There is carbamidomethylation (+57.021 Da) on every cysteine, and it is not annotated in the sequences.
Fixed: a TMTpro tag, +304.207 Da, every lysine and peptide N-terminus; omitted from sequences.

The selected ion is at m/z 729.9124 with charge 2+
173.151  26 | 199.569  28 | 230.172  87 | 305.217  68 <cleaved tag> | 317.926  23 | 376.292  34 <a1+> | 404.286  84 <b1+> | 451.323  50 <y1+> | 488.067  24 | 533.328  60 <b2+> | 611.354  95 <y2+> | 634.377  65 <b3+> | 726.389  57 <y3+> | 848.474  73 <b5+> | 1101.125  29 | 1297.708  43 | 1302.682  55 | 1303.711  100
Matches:
#1 VETVDCK - 0.99
Modifications: only the fixed ones
Formula: C50[13C]14H109N11[15N]4O20S
Theoretical neutral mass: 1457.8045 Da
Precursor error: +3.9 ppm
Bond coverage: 6 of 6
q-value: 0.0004
Taxon: Mus musculus
Residues the ladder does not order: none

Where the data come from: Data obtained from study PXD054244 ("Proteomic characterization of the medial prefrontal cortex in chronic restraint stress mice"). Sample organism: Mus musculus. Protease used: trypsin. MS/MS acquired on Orbitrap Fusion Lumos.